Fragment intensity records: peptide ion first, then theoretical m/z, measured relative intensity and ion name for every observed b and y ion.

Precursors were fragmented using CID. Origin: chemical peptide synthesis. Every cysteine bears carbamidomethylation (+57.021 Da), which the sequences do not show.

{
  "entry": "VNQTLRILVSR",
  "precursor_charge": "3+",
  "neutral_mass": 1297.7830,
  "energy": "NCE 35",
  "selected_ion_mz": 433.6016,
  "msms": {"175.119": [1, "y1"], "181.113": [1, "y3^2+"], "214.119": [15, "b2"], "237.655": [1, "y4^2+"], "262.151": [4, "y2"], "294.197": [1, "y5^2+"], "342.177": [4, "b3"], "356.709": [11, "b6^2+"], "361.219": [38, "y3"], "372.248": [9, "y6^2+"], "413.251": [7, "b7^2+"], "428.790": [11, "y7^2+"], "443.225": [1, "b4"], "469.793": [15, "b8^2+"], "474.303": [11, "y4"], "479.314": [30, "y8^2+"], "519.327": [2, "b9^2+"], "543.343": [100, "y9^2+"], "556.309": [1, "b5"], "562.843": [1, "b10^2+"], "587.388": [7, "y5"], "600.365": [53, "y10^2+"], "712.410": [2, "b6"], "825.494": [2, "b7"], "938.578": [1, "b8"]}
}

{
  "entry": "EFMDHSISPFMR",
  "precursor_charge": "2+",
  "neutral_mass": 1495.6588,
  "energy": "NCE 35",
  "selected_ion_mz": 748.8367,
  "msms": {"277.118": [5, "b2"], "306.159": [2, "y2"], "408.159": [1, "b3"], "419.218": [1, "y7^2+"], "453.228": [5, "y3"], "474.200": [1, "b8^2+"], "487.747": [31, "y8^2+"], "522.726": [1, "b9^2+"], "523.186": [5, "b4"], "545.261": [13, "y9^2+"], "550.281": [55, "y4"], "596.261": [3, "b10^2+"], "610.781": [29, "y10^2+"], "637.313": [100, "y5"], "660.245": [26, "b5"], "684.315": [27, "y11^2+"], "750.397": [1, "y6"], "837.429": [99, "y7"], "860.361": [21, "b7"], "947.393": [20, "b8"], "974.488": [38, "y8"], "1044.446": [1, "b9"], "1089.515": [21, "y9"], "1191.514": [3, "b10"], "1220.555": [8, "y10"], "1322.554": [12, "b11"]}
}

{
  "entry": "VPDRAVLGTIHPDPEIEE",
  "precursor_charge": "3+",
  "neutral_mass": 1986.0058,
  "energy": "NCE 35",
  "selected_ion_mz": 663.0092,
  "msms": {"197.128": [1, "b2"], "234.632": [1, "b4^2+"], "270.150": [1, "b5^2+"], "277.103": [9, "y2"], "312.155": [1, "b3"], "319.685": [1, "b6^2+"], "376.227": [1, "b7^2+"], "390.187": [3, "y3"], "455.261": [1, "b9^2+"], "468.257": [1, "b4"], "483.214": [1, "y8^2+"], "511.803": [1, "b10^2+"], "519.230": [1, "y4"], "539.294": [1, "b5"], "580.333": [2, "b11^2+"], "590.280": [1, "y10^2+"], "616.282": [3, "y5"], "618.791": [2, "y11^2+"], "638.362": [1, "b6"], "675.333": [1, "y12^2+"], "686.373": [7, "b13^2+"], "731.309": [1, "y6"], "734.899": [1, "b14^2+"], "751.446": [1, "b7"], "760.386": [1, "y14^2+"], "799.420": [24, "b15^2+"], "808.468": [1, "b8"], "828.362": [1, "y7"], "838.436": [1, "y15^2+"], "855.962": [100, "b16^2+"], "895.950": [1, "y16^2+"], "909.515": [1, "b9"], "920.484": [87, "b17^2+"], "944.476": [1, "y17^2+"], "965.421": [1, "y8"], "1022.599": [1, "b10"], "1078.505": [1, "y9"], "1159.658": [1, "b11"], "1179.553": [1, "y10"], "1236.574": [1, "y11"], "1256.711": [1, "b12"], "1349.658": [1, "y12"], "1371.738": [1, "b13"]}
}

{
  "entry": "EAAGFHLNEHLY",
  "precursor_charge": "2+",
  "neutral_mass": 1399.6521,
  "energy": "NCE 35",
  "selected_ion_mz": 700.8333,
  "msms": {"201.087": [1, "b2"], "272.124": [1, "b3"], "295.165": [9, "y2"], "307.140": [1, "b6^2+"], "329.146": [1, "b4"], "394.701": [1, "y6^2+"], "420.704": [1, "b8^2+"], "432.224": [9, "y3"], "463.230": [6, "y7^2+"], "476.214": [3, "b5"], "485.225": [1, "b9^2+"], "536.764": [5, "y8^2+"], "553.754": [69, "b10^2+"], "561.267": [4, "y4"], "565.275": [15, "y9^2+"], "610.296": [100, "b11^2+"], "613.273": [7, "b6"], "636.312": [12, "y11^2+"], "675.310": [14, "y5"], "726.357": [7, "b7"], "788.394": [10, "y6"], "840.400": [4, "b8"], "925.453": [20, "y7"], "969.442": [12, "b9"], "1072.521": [4, "y8"], "1106.501": [15, "b10"], "1129.542": [4, "y9"], "1200.580": [2, "y10"], "1219.585": [2, "b11"], "1271.617": [1, "y11"]}
}

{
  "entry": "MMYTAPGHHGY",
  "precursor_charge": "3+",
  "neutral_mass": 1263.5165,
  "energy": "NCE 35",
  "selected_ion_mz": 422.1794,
  "msms": {"182.081": [2, "y1"], "239.103": [1, "y2"], "257.114": [1, "y4^2+"], "263.088": [10, "b2"], "285.625": [1, "y5^2+"], "334.151": [22, "y6^2+"], "369.670": [4, "y7^2+"], "376.162": [1, "y3"], "426.152": [1, "b3"], "445.188": [1, "b8^2+"], "501.725": [100, "y9^2+"], "513.220": [1, "y4"], "513.718": [1, "b9^2+"], "527.199": [2, "b4"], "542.229": [1, "b10^2+"], "567.245": [35, "y10^2+"], "570.242": [2, "y5"], "598.236": [1, "b5"], "667.295": [9, "y6"], "695.289": [1, "b6"], "738.332": [3, "y7"], "752.311": [1, "b7"], "839.379": [1, "y8"], "1002.443": [1, "y9"]}
}

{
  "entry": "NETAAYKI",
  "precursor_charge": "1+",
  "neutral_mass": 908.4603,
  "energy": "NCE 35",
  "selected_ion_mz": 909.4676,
  "msms": {"260.197": [4, "y2"], "345.140": [10, "b3"], "416.178": [8, "b4"], "423.260": [32, "y3"], "487.215": [62, "b5"], "494.297": [28, "y4"], "565.334": [15, "y5"], "650.278": [100, "b6"], "666.382": [69, "y6"], "778.373": [32, "b7"], "795.425": [13, "y7"]}
}

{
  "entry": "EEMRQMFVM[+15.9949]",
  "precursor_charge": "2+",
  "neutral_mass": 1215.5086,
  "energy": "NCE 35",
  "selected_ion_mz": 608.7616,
  "msms": {"259.092": [12, "b2"], "265.122": [62, "y2"], "337.650": [2, "b5^2+"], "390.133": [3, "b3"], "403.170": [5, "b6^2+"], "412.190": [33, "y3"], "414.199": [17, "y6^2+"], "526.239": [78, "b8^2+"], "543.231": [20, "y4"], "544.240": [23, "y8^2+"], "546.234": [16, "b4"], "671.289": [6, "y5"], "674.293": [8, "b5"], "805.333": [46, "b6"], "827.390": [8, "y6"], "952.402": [57, "b7"], "958.431": [5, "y7"], "1051.470": [100, "b8"]}
}

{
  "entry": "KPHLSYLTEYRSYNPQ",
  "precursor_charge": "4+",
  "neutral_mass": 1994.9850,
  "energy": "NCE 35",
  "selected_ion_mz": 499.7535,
  "msms": {"147.076": [7, "y1"], "182.111": [1, "b3^2+"], "226.155": [25, "b2"], "242.803": [1, "b6^3+"], "244.129": [94, "y2"], "280.497": [1, "b7^3+"], "282.169": [2, "b5^2+"], "314.180": [2, "b8^3+"], "357.194": [1, "b9^3+"], "358.172": [8, "y3"], "363.214": [4, "b3"], "363.700": [4, "b6^2+"], "411.549": [3, "b10^3+"], "420.242": [26, "b7^2+"], "463.582": [27, "b11^3+"], "464.220": [8, "y7^2+"], "470.766": [23, "b8^2+"], "476.298": [4, "b4"], "492.593": [5, "b12^3+"], "521.235": [4, "y4"], "528.741": [1, "y8^2+"], "535.287": [20, "b9^2+"], "546.947": [18, "b13^3+"], "563.330": [1, "b5"], "579.265": [100, "y9^2+"], "590.953": [6, "y14^3+"], "608.267": [2, "y5"], "616.819": [8, "b10^2+"], "635.807": [4, "y10^2+"], "694.870": [5, "b11^2+"], "717.338": [3, "y11^2+"], "726.393": [2, "b6"], "738.386": [11, "b12^2+"], "760.854": [1, "y12^2+"], "764.369": [19, "y6"], "817.396": [1, "y13^2+"], "819.917": [78, "b13^2+"], "839.477": [6, "b7"], "876.939": [37, "b14^2+"], "925.465": [1, "b15^2+"], "927.432": [1, "y7"], "940.525": [2, "b8"], "1069.568": [1, "b9"]}
}

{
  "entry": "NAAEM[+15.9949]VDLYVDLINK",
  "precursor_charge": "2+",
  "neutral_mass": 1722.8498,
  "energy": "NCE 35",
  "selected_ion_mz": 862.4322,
  "msms": {"257.124": [3, "b3"], "261.156": [15, "y2"], "374.240": [21, "y3"], "386.167": [8, "b4"], "487.324": [18, "y4"], "489.287": [7, "y8^2+"], "533.202": [11, "b5"], "596.335": [6, "y10^2+"], "602.351": [58, "y5"], "632.271": [26, "b6"], "669.852": [7, "y11^2+"], "701.419": [52, "y6"], "734.374": [17, "y12^2+"], "747.298": [29, "b7"], "769.892": [43, "y13^2+"], "805.411": [21, "y14^2+"], "864.483": [4, "y7"], "977.567": [31, "y8"], "1023.445": [28, "b9"], "1092.594": [100, "y9"], "1122.514": [32, "b10"], "1191.662": [45, "y10"], "1237.541": [15, "b11"], "1338.697": [35, "y11"], "1350.625": [20, "b12"], "1463.709": [30, "b13"], "1467.740": [36, "y12"], "1538.777": [13, "y13"], "1577.752": [10, "b14"]}
}

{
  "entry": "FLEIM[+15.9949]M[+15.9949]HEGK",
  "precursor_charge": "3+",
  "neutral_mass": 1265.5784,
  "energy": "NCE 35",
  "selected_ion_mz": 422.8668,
  "msms": {"147.113": [16, "y1"], "167.092": [1, "y3^2+"], "204.134": [4, "y2"], "261.160": [23, "b2"], "309.139": [4, "y5^2+"], "333.177": [4, "y3"], "382.657": [9, "y6^2+"], "390.202": [12, "b3"], "439.199": [18, "y7^2+"], "467.712": [3, "b7^2+"], "470.236": [5, "y4"], "503.720": [100, "y8^2+"], "532.233": [16, "b8^2+"], "560.262": [41, "y9^2+"], "617.271": [15, "y5"], "650.322": [3, "b5"], "764.307": [2, "y6"], "797.357": [1, "b6"], "877.391": [1, "y7"], "934.416": [1, "b7"], "1006.433": [1, "y8"]}
}